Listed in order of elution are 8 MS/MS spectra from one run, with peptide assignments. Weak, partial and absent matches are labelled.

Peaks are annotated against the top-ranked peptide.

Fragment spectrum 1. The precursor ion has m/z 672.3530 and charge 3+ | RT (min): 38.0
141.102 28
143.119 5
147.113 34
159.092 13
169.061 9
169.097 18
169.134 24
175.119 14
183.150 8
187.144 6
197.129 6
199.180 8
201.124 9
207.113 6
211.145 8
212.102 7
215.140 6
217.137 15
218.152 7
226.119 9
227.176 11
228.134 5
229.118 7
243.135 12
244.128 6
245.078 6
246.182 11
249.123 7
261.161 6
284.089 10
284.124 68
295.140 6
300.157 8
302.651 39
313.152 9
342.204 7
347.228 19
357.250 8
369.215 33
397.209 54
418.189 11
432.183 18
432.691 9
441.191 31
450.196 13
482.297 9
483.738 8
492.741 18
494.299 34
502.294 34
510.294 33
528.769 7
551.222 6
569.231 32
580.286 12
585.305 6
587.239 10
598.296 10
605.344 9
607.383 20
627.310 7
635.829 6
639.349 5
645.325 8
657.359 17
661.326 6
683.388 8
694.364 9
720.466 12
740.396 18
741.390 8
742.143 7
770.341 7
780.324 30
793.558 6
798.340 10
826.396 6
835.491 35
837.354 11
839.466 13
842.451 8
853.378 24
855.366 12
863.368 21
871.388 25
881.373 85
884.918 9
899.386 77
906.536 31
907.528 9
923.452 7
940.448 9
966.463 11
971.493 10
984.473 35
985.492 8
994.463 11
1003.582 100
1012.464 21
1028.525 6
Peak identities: {"y1 +K": 147.11, "y2 +V": 246.18, "y3 +T": 347.23, "y4 +F": 494.30, "y5 +I": 607.38, "y6 +I": 720.47, "y7 +D": 835.49, "y8 +A": 906.54, "y9 +P": 1003.58, "y9 2+": 502.29, "b5": 587.24, "b7 +PN": 798.34, "b8 +T": 899.39, "b8 2+": 450.20, "b9 +I": 1012.46, "b2-H2O": 169.06, "b3-H2O": 284.09, "b5-H2O": 569.23, "b7-H2O": 780.32, "b8-H2O": 881.37, "b8-H2O 2+": 441.19, "b9-H2O": 994.46, "b15-NH3 2+": 826.40, "a7": 770.34, "a8": 871.39, "a9": 984.47, "internal PA-CO": 141.10, "internal PA": 169.10, "internal IP-CO": 183.15, "internal TI-CO": 187.14, "internal TI-H2O": 197.13, "internal II-CO": 199.18, "internal TV": 201.12, "internal IP": 211.15, "internal PN": 212.10, "internal TI": 215.14, "internal II": 227.18, "internal DI": 229.12, "internal DE": 245.08, "internal FT": 249.12, "internal IF": 261.16, "internal PAD": 284.12, "internal PNT-H2O": 295.14, "internal ADI": 300.16, "internal PNT": 313.15, "internal DII": 342.20, "internal IPAD": 397.21, "internal PADII": 510.29, "internal PADIIF": 657.36}
Potential peptides:
  EGDERPNTIPADIIFTVK - confident
Modifications: none
Chemical formula: C89H143N23O30
Monoisotopic mass: 2014.0371 Da
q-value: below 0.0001
Organism: Echinococcus multilocularis
Stretches of unproven order: E1-R5, P6-N7

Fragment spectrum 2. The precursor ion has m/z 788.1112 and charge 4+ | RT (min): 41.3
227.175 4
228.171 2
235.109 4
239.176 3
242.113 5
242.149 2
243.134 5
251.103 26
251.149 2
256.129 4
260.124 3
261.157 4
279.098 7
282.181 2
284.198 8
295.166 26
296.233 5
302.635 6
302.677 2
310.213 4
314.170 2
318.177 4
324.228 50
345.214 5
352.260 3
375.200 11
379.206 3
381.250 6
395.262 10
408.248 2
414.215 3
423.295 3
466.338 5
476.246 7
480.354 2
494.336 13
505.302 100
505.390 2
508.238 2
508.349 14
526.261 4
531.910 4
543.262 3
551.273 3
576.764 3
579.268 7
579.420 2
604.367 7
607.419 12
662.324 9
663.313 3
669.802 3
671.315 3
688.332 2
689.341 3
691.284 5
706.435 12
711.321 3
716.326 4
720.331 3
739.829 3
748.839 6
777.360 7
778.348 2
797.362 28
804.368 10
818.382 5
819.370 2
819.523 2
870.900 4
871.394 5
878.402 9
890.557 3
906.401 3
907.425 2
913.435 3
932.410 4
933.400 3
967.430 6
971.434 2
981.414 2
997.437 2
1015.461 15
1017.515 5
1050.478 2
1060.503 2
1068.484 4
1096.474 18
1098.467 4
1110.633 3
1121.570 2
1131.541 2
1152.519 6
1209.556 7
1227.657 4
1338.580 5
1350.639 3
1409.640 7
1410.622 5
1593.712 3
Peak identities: {"y3 +GGK": 261.16, "y4 +G": 318.18, "y5 +G": 375.20, "y6 +T": 476.25, "y7 +W": 662.32, "y8 +D": 777.36, "y9 +T": 878.40, "y10 +H": 1015.46, "y10 2+": 508.24, "y11 +H": 1152.52, "y11 2+": 576.76, "y13 2+ +TW": 720.33, "y14 2+ +G": 748.84, "y15 +P": 1593.71, "y15 2+": 797.36, "y15 3+": 531.91, "y16 2+ +F": 870.90, "b2 +DY": 279.10, "b6": 691.28, "b7 +L": 804.37, "b8 +Y": 967.43, "b9 +E": 1096.47, "b10 +L": 1209.56, "b11 2+ +E": 669.80, "b12 +A": 1409.64, "y10-H2O": 997.44, "y13-H2O 2+": 711.32, "y14-H2O 2+": 739.83, "b14-H2O 2+": 818.38, "a2": 251.10, "a9": 1068.48, "p 3+": 1050.48, "internal PGT": 256.13, "internal LEA": 314.17, "internal GAHL": 379.21, "internal HLY": 414.22, "internal PGTWH": 579.27, "internal PGTWHH": 716.33}
Potential peptides:
  DYFGAHLYELEAFPGTWHHTDWTGGGGK - confident
Modifications: none
Chemical formula: C147H193N37O42
Monoisotopic mass: 3148.4104 Da
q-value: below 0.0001
Organism: Echinococcus multilocularis
Stretches of unproven order: D1-Y2, F3-H6, T16-W17, G26-K28

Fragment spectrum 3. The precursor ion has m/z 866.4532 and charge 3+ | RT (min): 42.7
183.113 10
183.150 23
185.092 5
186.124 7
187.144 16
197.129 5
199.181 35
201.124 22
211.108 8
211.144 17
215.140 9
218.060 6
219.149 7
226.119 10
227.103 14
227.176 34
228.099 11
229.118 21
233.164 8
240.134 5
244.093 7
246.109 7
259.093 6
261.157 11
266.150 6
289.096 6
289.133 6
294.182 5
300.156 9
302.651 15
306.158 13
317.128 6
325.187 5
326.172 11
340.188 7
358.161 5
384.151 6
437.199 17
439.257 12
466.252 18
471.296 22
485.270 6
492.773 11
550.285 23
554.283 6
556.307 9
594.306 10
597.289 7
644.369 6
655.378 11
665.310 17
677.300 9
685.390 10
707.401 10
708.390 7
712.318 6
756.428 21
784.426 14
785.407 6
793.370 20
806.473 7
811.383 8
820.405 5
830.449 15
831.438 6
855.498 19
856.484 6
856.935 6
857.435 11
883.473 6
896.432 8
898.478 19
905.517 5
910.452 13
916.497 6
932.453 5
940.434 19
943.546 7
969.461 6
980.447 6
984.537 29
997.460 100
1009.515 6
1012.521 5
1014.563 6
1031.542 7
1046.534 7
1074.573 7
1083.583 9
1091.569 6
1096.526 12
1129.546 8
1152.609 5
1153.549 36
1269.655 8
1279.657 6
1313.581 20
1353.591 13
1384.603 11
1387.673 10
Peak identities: {"y2 +FK": 294.18, "y5 +TSD": 597.29, "y6 +D": 712.32, "y7 +V": 811.38, "y8 +V": 910.45, "y9 +V": 1009.52, "y7-H2O": 793.37, "b3-H2O": 226.12}
Potential peptides:
  ATASLVVGDKGYVAGAQVVVDTSDFK - tentative

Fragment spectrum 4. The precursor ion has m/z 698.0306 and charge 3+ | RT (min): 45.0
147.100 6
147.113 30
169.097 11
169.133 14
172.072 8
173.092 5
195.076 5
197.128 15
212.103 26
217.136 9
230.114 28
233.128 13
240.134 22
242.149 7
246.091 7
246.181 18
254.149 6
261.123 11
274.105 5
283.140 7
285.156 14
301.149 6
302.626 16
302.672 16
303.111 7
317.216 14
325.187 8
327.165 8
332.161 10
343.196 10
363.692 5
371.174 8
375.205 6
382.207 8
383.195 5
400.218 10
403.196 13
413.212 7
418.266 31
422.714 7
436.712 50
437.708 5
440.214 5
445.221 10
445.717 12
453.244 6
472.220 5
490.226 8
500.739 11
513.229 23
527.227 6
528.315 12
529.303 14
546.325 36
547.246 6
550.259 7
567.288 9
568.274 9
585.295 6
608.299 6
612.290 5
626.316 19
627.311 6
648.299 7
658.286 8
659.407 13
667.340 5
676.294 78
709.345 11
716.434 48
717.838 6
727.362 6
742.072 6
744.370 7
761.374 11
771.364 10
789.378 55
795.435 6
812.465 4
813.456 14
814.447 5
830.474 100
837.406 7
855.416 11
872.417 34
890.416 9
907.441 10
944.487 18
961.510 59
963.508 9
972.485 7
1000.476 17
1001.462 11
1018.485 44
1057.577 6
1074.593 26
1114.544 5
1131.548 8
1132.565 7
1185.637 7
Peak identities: {"y1 +K": 147.11, "y2 +V": 246.18, "y3 +A": 317.22, "y4 +T": 418.27, "y5 +Q": 546.33, "y6 +I": 659.41, "y7 +G": 716.43, "y8 +N": 830.47, "y9 +M": 961.51, "y10 +L": 1074.59, "b2 +YP": 261.12, "b3 +A": 332.16, "b4 +A": 403.20, "b5 +S": 490.23, "b6 +G": 547.25, "b7 +E": 676.29, "b8 +L": 789.38, "b9 +T": 890.42, "b10 +Q": 1018.49, "y5-H2O": 528.32, "y5-NH3": 529.30, "y8-H2O": 812.47, "y8-NH3": 813.46, "y9-NH3": 944.49, "y10-NH3": 1057.58, "y11-NH3": 1185.64, "b5-H2O": 472.22, "b7-H2O": 658.29, "b8-H2O": 771.36, "b9-H2O": 872.42, "b10-H2O": 1000.48, "b10-NH3": 1001.46, "b11-NH3": 1114.54, "a2": 233.13, "a4": 375.21, "a7": 648.30, "internal PA": 169.10, "internal NG": 172.07, "internal TA": 173.09, "internal TQ-H2O": 212.10, "internal TQ": 230.11, "internal PAA": 240.13, "internal QL": 242.15, "internal MN": 246.09, "internal SGE": 274.11, "internal QTA-H2O": 283.14, "internal NGI": 285.16, "internal QTA": 301.15, "internal MNG": 303.11, "internal LTQ-H2O": 325.19, "internal PAAS": 327.17, "internal LTQ": 343.20, "internal GIQT": 400.22, "internal NGIQ": 413.21, "internal PAASGE": 513.23}
Potential peptides:
  YPAASGELTQLMNGIQTAVK - confident
Modifications: none
Chemical formula: C91H150N24O30S
Monoisotopic mass: 2091.0670 Da
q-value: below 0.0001
Stretches of unproven order: Y1-P2

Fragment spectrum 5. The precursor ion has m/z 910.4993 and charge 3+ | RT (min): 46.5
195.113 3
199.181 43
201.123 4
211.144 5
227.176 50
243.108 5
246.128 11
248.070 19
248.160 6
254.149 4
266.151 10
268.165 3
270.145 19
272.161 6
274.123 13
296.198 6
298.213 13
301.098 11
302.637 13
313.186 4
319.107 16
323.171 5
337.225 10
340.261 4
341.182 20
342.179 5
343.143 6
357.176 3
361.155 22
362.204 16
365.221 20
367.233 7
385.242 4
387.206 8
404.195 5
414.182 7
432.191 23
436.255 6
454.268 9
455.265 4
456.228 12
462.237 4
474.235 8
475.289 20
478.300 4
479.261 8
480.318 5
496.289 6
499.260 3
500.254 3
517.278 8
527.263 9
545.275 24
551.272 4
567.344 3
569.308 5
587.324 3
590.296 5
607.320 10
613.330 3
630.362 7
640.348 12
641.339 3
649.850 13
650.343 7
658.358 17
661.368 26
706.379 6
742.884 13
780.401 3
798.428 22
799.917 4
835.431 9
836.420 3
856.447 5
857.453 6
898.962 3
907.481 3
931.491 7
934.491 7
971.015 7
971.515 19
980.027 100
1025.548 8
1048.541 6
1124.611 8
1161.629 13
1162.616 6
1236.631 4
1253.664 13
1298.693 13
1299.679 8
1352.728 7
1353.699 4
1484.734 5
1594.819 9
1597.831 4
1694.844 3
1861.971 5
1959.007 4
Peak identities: {"y2 +TK": 248.16, "y3 +N": 362.20, "y4 +L": 475.29, "y5 +W": 661.37, "y6 +H": 798.43, "y8 +NI": 1025.55, "y9 +V": 1124.61, "y10 +E": 1253.66, "y11 +V": 1352.73, "y13 +NQ": 1594.82, "y16 +PAV": 1861.97, "y16 2+": 931.49, "y17 +P": 1959.01, "y17 2+": 980.03, "b2 +IL": 227.18, "b3 +A": 298.21, "b4 +S": 385.24, "b5 +C[+57.0215]": 545.28, "b6 +I": 658.36, "y6-H2O": 780.40, "y10-NH3": 1236.63, "y17-H2O 2+": 971.02, "y17-NH3 2+": 971.52, "y23-H2O 2+": 1299.68, "b4-H2O": 367.23, "b5-H2O": 527.26, "b6-H2O": 640.35, "a2": 199.18, "a5": 517.28, "a6": 630.36, "internal PP": 195.11, "internal IP": 211.14, "internal NQ": 243.11, "internal C[+57.0215]I-CO": 246.13, "internal SC[+57.0215]": 248.07, "internal LAS-H2O": 254.15, "internal PPA": 266.15, "internal PAV": 268.17, "internal LAS": 272.16, "internal C[+57.0215]I": 274.12, "internal ASC[+57.0215]-H2O": 301.10, "internal ASC[+57.0215]": 319.11, "internal VNQ": 342.18, "internal SC[+57.0215]I-H2O": 343.14, "internal QVE": 357.18, "internal SC[+57.0215]I": 361.16, "internal C[+57.0215]II": 387.21, "internal LASC[+57.0215]": 432.19, "internal SC[+57.0215]II": 474.24, "internal PPAVN": 479.26, "internal NIHW": 551.27, "internal PPAVNQ": 607.32}
Potential peptides:
  ILASC[+57.0215]IIPPAVNQVEVNIHWLNTK - confident
Modifications: carbamidomethylation on C5
Chemical formula: C124H201N33O34S
Monoisotopic mass: 2728.4734 Da
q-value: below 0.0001
Organism: Echinococcus multilocularis
Stretches of unproven order: P9-V11, N12-Q13, N17-I18, T23-K24

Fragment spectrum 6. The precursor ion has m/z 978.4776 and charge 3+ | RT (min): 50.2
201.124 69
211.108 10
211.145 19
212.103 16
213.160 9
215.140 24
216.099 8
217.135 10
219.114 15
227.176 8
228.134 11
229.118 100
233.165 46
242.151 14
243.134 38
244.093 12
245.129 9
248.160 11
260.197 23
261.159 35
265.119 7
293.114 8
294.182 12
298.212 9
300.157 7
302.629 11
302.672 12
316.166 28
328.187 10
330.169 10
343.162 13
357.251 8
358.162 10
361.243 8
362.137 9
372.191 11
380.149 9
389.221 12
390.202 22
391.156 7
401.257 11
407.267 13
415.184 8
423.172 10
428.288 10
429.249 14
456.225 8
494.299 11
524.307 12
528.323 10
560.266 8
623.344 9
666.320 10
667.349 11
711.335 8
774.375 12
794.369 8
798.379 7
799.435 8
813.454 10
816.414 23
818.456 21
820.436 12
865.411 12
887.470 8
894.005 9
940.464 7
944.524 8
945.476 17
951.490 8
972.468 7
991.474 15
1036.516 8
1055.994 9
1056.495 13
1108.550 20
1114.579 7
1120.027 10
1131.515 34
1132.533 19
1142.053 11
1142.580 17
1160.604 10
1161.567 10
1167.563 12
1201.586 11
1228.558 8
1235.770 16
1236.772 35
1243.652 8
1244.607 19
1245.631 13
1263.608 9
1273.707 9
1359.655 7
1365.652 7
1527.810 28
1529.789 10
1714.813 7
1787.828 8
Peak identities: {"y2 +KL": 260.20, "y3 +F": 407.27, "y7": 945.48, "y11": 1359.66, "y15": 1787.83, "y19 2+": 1108.55, "b2 +VE": 229.12, "b3 +V": 328.19, "b20 2+": 1142.05, "b2-H2O": 211.11, "b7-NH3": 798.38, "a2": 201.12, "p-H2O 3+": 972.47, "internal FPA": 316.17, "internal VEN": 343.16, "internal EVE": 358.16, "internal PAFI": 429.25}
Potential peptides:
  VEVENFPAFIVVDDKGNDFFDEFKL - fairly confident
Modifications: none
Chemical formula: C138H197N29O42
Monoisotopic mass: 2932.4171 Da
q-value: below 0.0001
Organism: Echinococcus multilocularis
Stretches of unproven order: V1-E2, E4-F6, P7-I10, V11-D14, K15-D18, D21-E22, K24-L25

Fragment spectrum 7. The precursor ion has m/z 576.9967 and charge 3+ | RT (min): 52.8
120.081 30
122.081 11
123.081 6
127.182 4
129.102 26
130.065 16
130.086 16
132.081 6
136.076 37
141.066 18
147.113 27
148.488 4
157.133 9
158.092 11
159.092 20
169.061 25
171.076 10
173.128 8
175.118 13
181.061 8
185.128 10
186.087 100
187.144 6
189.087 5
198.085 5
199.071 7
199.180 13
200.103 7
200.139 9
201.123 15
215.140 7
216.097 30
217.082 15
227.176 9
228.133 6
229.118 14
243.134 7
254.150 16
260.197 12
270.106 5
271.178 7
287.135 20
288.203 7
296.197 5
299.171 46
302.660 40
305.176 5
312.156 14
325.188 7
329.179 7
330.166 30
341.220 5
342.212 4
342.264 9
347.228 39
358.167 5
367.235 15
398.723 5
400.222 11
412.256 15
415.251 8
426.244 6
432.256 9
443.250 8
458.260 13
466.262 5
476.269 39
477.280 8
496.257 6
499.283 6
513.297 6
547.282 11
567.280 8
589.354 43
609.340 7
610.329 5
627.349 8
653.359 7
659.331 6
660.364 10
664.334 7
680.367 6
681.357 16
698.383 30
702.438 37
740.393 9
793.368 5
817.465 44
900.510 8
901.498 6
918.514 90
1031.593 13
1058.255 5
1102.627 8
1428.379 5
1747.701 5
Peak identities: {"y1 +K": 147.11, "y2 +L": 260.20, "y3 +S": 347.23, "y4 +E": 476.27, "y5 +L": 589.35, "y6 +L": 702.44, "y7 +D": 817.47, "y8 +T": 918.51, "y9 +I": 1031.59, "y10 +A": 1102.63, "b2 +AN": 186.09, "b3 +L": 299.17, "b4 +L": 412.26, "b5 +S": 499.28, "b6 +Q": 627.35, "b7 +A": 698.38, "y1-H2O": 129.10, "y1-NH3": 130.09, "y4-H2O": 458.26, "y8-H2O": 900.51, "b2-NH3": 169.06, "b6-H2O": 609.34, "b7-H2O": 680.37, "b7-NH3": 681.36, "a2": 158.09, "a3": 271.18, "internal AI-CO": 157.13, "internal LS-CO": 173.13, "internal AI": 185.13, "internal IT-CO": 187.14, "internal TD-CO": 189.09, "internal SQ-H2O": 198.09, "internal TD-H2O": 199.07, "internal LL-CO": 199.18, "internal QA": 200.10, "internal NL-CO": 200.14, "internal LS": 201.12, "internal IT": 215.14, "internal SQ": 216.10, "internal TD": 217.08, "internal LL": 227.18, "internal NL": 228.13, "internal DL": 229.12, "internal LE": 243.13, "internal SQA": 287.14, "internal ITD-H2O": 312.16, "internal LSQ": 329.18, "internal ITD": 330.17, "internal NLL": 341.22, "internal ITDL": 443.25}
Potential peptides:
  ANLLSQAITDLLESLK - confident
Modifications: none
Chemical formula: C76H133N19O26
Monoisotopic mass: 1727.9669 Da
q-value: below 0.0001
Organism: Echinococcus multilocularis
Stretches of unproven order: A1-N2

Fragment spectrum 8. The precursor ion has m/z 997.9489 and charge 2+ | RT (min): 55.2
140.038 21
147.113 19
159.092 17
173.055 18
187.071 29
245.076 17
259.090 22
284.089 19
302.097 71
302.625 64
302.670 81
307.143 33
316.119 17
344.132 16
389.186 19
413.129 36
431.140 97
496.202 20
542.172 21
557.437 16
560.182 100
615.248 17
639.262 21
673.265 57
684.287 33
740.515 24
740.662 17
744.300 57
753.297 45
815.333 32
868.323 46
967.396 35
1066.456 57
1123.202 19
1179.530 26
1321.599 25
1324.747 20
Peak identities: {"y1 +K": 147.11, "y2 +C[+57.0215]": 307.14, "y6": 639.26, "y7 +N": 753.30, "y8 +D": 868.32, "y9 +V": 967.40, "y10 +V": 1066.46, "y11 +L": 1179.53}
Potential peptides:
  [+42.0106]-M[+15.9949]AEEVTPLVVDNGSGMC[+57.0215]K - fairly confident
Modifications: acetylation on the N-terminus, oxidation on M1 and carbamidomethylation on C17
Chemical formula: C81H135N21O31S3
Monoisotopic mass: 1993.8795 Da
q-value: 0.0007
Stretches of unproven order: M1-P7, G13-M16

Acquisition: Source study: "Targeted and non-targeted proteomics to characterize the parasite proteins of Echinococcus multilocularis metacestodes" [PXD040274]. The specimen is from Echinococcus multilocularis. The sample: material: metacestode vesicle tissue; method: nanoLC C18, Q Exactive, data-dependent label-free. Proteins were proteolysed with trypsin. Precursors were fragmented using HCD.